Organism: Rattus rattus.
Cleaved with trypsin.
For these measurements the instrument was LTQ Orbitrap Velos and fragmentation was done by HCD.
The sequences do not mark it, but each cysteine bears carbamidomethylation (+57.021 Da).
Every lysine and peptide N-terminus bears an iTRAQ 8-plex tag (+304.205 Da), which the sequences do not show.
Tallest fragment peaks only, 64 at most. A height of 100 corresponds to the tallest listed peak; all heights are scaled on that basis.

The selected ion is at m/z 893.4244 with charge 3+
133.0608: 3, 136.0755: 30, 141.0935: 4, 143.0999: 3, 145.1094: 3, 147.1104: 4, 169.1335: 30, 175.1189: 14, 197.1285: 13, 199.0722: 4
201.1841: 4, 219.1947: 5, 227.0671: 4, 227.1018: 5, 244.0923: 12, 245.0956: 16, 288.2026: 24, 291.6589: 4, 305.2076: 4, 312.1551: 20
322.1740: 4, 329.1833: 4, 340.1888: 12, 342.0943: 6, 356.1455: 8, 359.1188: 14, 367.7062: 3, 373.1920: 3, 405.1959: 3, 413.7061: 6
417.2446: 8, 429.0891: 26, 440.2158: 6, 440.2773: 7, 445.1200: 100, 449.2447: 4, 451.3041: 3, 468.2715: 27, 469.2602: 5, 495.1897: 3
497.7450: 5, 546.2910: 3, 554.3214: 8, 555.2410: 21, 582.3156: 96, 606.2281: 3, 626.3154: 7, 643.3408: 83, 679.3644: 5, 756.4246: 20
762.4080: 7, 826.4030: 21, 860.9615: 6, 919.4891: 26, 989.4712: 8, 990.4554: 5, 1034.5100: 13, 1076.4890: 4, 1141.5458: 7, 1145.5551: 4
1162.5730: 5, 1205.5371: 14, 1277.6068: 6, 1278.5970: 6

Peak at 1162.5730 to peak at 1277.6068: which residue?
The step is 115.0338; aspartate (D) has residue mass 115.0269 and matches it.

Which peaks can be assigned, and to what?
  175.12 y1
  288.20 y2
  417.24 y3
  546.29 y4
  643.34 y5
  322.17 y5^2
  756.42 y6
  919.49 y7
  1034.51 y8
  1162.57 y9
  1277.61 y10
  468.27 b1
  582.32 b2
  679.36 b3
  826.40 b4
  989.47 b5
  1076.49 b6
  1205.54 b7
  626.32 y5-NH3
  1145.56 y9-NH3
  762.41 b4-CH4SO
  1141.55 b7-CH4SO
  440.28 a1
  554.32 a2
  169.13 internal PV-CO
  197.13 internal PV
  227.10 internal EP
  244.09 internal DQ
  245.10 internal PM[Oxidation]
  312.16 internal PVD
  340.19 internal LPE
  356.15 internal PEE
  359.12 internal DQD
  440.22 internal PVDQ
  495.19 internal PM[Oxidation]YS
  555.24 internal PVDQD
  136.08 imm(Y)
  305.21 whole tag
  1278.60 y10 M+1

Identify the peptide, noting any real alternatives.
YNPM[Oxidation]YSEPVDQDYLPEELR (very strong)

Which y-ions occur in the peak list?
y1, y2, y3, y4, y5, y6, y7, y8, y9 and y10.

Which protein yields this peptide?
ATPase WRNIP1 (Wrnip1, Q8CG07, Rattus norvegicus), residues 632 to 650.

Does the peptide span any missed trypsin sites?
None.